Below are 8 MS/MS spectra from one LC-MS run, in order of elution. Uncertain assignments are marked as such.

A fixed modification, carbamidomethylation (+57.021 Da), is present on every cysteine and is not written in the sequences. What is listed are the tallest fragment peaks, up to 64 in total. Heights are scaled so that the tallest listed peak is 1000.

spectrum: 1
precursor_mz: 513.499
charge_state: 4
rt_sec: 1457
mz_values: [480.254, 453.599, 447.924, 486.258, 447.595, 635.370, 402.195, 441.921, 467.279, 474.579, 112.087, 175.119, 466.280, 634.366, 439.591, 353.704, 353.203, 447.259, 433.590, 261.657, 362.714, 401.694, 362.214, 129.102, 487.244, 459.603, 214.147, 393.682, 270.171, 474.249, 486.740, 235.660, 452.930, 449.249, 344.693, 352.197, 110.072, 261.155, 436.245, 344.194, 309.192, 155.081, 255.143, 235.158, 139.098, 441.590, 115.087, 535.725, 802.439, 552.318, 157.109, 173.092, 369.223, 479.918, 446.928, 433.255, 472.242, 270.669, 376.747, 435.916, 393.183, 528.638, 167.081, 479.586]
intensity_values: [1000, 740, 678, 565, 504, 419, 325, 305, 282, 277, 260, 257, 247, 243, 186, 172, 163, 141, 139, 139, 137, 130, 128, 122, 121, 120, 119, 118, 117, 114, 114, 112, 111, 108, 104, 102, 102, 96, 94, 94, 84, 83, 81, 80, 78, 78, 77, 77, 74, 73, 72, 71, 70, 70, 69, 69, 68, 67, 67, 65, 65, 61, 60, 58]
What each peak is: no assignments
Leading candidate: no peptide assigned
Neutral mass: 2049.967 Da

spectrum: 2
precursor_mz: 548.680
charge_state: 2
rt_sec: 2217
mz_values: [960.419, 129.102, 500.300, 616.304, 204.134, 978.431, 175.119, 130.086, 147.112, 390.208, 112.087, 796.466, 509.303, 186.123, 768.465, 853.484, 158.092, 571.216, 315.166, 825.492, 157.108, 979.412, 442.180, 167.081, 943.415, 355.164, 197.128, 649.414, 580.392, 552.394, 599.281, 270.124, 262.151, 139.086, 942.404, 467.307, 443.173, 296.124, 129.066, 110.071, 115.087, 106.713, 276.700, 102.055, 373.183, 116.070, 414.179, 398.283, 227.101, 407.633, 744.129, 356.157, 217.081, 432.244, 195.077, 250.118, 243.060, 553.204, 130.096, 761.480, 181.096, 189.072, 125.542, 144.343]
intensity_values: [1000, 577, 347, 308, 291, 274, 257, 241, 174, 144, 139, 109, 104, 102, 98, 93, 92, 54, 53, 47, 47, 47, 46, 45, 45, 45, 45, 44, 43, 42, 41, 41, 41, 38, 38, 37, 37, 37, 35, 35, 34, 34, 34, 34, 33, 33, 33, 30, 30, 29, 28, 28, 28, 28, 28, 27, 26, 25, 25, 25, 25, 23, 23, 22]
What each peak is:
- 175.119: y1
- 262.151: y2
- 390.208: y3
- 157.108: y1-H2O
- 158.092: y1-NH3
- 373.183: y3-NH3
- 112.087: immonium R-NH3
Leading candidate: QM(+15.99)S(+79.97)S(+79.97)PQSR (less likely)
Neutral mass: 1095.345 Da

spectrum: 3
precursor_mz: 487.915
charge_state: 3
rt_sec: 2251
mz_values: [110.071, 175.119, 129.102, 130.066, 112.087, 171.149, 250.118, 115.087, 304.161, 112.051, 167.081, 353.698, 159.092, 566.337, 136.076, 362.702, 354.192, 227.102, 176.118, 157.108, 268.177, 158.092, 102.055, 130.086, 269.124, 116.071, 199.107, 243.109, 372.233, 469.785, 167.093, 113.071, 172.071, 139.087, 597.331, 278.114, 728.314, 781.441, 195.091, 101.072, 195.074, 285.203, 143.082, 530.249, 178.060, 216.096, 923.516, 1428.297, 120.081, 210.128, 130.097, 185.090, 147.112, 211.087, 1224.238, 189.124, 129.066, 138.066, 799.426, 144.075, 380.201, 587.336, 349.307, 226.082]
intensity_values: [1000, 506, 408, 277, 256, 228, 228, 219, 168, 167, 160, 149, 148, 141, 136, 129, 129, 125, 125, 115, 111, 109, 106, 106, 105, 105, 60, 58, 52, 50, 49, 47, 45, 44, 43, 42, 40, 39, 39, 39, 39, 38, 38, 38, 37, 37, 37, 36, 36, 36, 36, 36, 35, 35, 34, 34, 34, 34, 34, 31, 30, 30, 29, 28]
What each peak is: no assignments
Leading candidate: no reliable match
Neutral mass: 1460.723 Da

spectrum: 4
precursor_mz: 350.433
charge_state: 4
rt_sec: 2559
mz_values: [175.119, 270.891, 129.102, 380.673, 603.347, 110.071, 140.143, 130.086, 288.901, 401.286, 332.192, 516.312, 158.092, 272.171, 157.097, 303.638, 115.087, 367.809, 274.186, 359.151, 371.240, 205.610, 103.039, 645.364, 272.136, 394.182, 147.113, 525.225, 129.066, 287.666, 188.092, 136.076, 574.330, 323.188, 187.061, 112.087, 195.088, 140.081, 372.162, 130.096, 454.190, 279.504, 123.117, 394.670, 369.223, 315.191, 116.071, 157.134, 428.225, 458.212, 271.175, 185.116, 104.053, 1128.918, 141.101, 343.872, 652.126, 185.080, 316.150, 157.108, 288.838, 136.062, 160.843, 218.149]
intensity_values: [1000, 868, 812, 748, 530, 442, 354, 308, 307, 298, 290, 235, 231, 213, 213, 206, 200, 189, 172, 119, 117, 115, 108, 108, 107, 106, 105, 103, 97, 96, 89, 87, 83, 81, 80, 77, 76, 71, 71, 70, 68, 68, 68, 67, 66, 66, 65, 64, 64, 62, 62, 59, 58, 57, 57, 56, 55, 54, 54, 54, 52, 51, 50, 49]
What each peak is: no assignments
Leading candidate: none found
Neutral mass: 1397.703 Da

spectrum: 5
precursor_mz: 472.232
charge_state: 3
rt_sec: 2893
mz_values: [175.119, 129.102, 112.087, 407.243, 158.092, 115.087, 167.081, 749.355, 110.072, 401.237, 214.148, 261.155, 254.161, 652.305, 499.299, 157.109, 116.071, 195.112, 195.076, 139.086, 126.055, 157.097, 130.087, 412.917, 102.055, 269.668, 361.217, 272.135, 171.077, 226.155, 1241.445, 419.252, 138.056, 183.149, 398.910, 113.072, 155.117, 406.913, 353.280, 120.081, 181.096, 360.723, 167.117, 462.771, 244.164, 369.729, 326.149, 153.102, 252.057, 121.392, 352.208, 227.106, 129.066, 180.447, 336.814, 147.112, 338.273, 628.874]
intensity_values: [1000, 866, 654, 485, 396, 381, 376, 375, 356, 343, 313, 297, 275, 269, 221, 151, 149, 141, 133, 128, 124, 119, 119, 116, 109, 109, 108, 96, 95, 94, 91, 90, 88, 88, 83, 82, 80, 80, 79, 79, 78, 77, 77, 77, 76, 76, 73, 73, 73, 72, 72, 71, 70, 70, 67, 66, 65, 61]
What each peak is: no assignments
Leading candidate: none found
Neutral mass: 1413.674 Da

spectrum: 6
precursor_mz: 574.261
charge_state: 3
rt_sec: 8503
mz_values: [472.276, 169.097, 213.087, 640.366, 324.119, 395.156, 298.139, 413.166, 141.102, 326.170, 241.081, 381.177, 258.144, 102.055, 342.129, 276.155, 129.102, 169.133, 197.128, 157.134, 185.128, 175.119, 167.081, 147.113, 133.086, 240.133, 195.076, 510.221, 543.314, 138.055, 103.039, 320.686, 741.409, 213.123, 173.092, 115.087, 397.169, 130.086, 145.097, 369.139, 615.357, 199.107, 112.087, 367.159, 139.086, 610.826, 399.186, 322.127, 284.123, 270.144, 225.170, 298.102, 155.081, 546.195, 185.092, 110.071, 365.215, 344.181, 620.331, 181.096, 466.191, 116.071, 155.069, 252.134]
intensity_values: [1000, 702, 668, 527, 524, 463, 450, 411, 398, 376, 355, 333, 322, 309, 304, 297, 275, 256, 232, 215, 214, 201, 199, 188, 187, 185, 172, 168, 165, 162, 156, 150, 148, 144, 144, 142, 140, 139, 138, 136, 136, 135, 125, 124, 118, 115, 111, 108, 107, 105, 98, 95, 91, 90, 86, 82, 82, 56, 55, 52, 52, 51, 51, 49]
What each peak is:
- 147.113: y1
- 276.155: y2
- 472.276: y4
- 543.314: y5
- 640.366: y6
- 320.686: y6^2
- 741.409: y7
- 129.102: y1-H2O
- 130.086: y1-NH3
- 258.144: y2-H2O
- 241.081: b2-H3PO4
- 342.129: b3-H3PO4
- 413.166: b4-H3PO4
- 510.221: b5-H3PO4
- 240.133: int(APA)
- 252.134: int(TAP-H2O)
- 270.144: int(TAP)
- 298.139: int(PAE)
- 326.170: int(PVE)
- 365.215: int(PAPV)
- 399.186: int(ETAP)
- 102.055: immonium E
Leading candidate: (+42.01)-S(+79.97)ETAPAETATPAPVEK (about even) or (+42.01)-SET(+79.97)APAETATPAPVEK (less likely) or (+42.01)-SETAPAET(+79.97)ATPAPVEK (less likely)
Same sequence; the site is what is uncertain.
Neutral mass: 1719.761 Da

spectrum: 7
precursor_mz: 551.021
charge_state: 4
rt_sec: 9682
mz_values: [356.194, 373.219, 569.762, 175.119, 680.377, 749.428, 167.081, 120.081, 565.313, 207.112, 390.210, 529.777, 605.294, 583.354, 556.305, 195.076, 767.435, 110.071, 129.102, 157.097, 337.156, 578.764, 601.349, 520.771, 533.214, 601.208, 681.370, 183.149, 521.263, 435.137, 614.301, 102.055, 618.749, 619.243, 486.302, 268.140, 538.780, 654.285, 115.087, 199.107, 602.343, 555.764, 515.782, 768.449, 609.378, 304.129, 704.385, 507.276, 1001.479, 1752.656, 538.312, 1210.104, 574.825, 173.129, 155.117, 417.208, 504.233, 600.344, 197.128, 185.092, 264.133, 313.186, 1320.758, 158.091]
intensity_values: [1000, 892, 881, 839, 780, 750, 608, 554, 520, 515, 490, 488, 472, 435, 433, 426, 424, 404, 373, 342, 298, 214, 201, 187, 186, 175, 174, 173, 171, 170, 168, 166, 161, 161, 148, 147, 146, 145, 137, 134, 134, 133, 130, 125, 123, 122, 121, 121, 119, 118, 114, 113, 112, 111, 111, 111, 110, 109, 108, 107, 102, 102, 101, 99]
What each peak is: no assignments
Leading candidate: not identified
Neutral mass: 2200.055 Da

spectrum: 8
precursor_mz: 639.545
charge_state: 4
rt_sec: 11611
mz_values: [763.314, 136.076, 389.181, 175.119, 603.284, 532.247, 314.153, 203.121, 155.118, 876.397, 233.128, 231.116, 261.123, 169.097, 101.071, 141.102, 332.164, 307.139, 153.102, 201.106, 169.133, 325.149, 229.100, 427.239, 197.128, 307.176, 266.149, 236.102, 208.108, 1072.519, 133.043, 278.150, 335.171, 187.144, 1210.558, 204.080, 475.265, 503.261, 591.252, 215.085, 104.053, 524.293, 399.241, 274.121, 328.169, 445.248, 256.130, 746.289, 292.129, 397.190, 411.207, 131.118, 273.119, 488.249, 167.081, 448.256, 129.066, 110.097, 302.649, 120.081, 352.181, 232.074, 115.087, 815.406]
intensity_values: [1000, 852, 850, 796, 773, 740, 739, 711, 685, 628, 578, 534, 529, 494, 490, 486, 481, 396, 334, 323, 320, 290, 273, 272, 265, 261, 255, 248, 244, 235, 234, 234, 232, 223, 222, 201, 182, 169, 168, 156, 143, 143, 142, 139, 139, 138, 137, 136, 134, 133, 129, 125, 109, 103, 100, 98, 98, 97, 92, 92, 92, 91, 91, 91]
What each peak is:
- 175.119: y1
- 532.247: y5
- 603.284: y6
- 763.314: y7
- 876.397: y8
- 1072.519: y10
- 231.116: b2
- 332.164: b3
- 445.248: b4
- 273.119: y2-NH3
- 746.289: y7-NH3
- 314.153: b3-H2O
- 427.239: b4-H2O
- 524.293: b5-H2O
- 815.406: b7-H2O
- 203.121: a2
- 129.066: int(AG)
- 141.102: int(PA-CO)
- 169.097: int(PA)
- 169.133: int(PV-CO)
- 197.128: int(PV)
- 201.106: int(PM-CO)
- 204.080: int(CA-CO)
- 229.100: int(PM)
- 232.074: int(CA)
- 233.128: int(PY-CO)
- 256.130: int(PAS)
- 261.123: int(PY)
- 274.121: int(IC)
- 292.129: int(YQ)
- 389.181: int(PYQ)
- 397.190: int(PMPA)
- 101.071: immonium Q
- 104.053: immonium M
- 133.043: immonium C(cam)
- 136.076: immonium Y
Leading candidate: VMTIPYQPMPASS(+79.97)PVICAGGQDR (more likely than not) or VMTIPYQPMPAS(+79.97)SPVICAGGQDR (less likely)
Same sequence; the site is what is uncertain.
Neutral mass: 2554.151 Da

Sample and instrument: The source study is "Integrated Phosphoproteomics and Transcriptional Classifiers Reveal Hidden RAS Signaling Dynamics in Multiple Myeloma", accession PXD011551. The sample was obtained from Homo sapiens. Sample details: health: multiple myeloma; strain: MM.1S; extract: phosphopeptide enrichment (Fe3+-IMAC). Cleaved with trypsin. The mass spectrometer used was Q Exactive Plus, with HCD as the fragmentation method.